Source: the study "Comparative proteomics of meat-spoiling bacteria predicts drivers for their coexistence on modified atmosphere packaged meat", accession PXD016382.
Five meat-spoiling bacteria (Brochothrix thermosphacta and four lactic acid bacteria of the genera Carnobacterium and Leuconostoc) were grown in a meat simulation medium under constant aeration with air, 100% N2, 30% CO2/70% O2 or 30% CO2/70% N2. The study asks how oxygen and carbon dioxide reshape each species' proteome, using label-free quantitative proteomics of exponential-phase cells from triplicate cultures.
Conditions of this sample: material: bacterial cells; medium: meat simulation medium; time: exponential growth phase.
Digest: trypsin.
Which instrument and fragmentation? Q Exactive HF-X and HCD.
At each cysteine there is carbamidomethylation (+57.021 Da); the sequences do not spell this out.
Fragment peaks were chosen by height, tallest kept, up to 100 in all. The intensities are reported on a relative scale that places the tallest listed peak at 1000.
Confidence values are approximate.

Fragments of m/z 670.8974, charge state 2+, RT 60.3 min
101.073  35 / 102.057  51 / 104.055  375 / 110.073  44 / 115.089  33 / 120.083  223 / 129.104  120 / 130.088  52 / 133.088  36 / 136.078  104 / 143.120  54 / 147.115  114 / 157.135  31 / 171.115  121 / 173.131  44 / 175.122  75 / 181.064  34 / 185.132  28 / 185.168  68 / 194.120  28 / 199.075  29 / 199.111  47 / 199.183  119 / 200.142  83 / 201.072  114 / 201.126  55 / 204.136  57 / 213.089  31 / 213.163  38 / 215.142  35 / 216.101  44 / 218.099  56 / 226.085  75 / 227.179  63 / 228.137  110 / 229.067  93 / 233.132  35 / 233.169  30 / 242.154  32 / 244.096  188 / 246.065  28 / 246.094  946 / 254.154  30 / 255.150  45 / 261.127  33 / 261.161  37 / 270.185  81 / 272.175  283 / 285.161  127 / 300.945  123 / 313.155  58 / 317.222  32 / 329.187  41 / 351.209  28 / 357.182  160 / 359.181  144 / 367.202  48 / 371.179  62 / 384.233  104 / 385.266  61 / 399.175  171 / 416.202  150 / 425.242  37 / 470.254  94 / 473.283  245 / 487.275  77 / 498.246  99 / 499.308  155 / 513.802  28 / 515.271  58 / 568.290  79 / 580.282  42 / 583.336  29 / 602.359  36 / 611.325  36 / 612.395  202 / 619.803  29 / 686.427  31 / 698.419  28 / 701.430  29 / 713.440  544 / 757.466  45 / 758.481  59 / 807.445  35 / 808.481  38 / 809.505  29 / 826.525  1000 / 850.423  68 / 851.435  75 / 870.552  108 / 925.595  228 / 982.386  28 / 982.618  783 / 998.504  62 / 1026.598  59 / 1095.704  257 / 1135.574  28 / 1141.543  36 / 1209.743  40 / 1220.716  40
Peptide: MNLGVLTLNIPR
Reliability: 50%
Other possibilities: MNLGVLTLNLPR, 50%
Fragment annotation for the leading candidate:
- 175.122: y1
- 272.175: y2
- 385.266: y3
- 499.308: y4
- 612.395: y5
- 713.440: y6
- 826.525: y7
- 925.595: y8
- 982.618: y9
- 1095.704: y10
- 1209.743: y11
- 246.094: b2
- 359.181: b3
- 416.202: b4
- 515.271: b5
- 255.150: y2-NH3
- 809.505: y7-NH3
- 229.067: b2-NH3
- 399.175: b4-NH3
- 498.246: b5-NH3
- 611.325: b6-NH3
- 218.099: a2
- 487.275: a5
- 143.120: internal-LG-CO
- 171.115: internal-LG
- 185.168: internal-VL-CO
- 200.142: internal-NL-CO
- 213.163: internal-VL
- 215.142: internal-LT
- 228.137: internal-NL
- 270.185: internal-LGV
- 285.161: internal-NLG
- 329.187: internal-TLN
- 104.055: immonium M
Probable second peptide in the scan: NELILALQQLGK (2+), giving y1 147.115, y2 204.136, b2 244.096, y3 317.222, b3 357.182, y6 686.427, y7 757.466, y8 870.552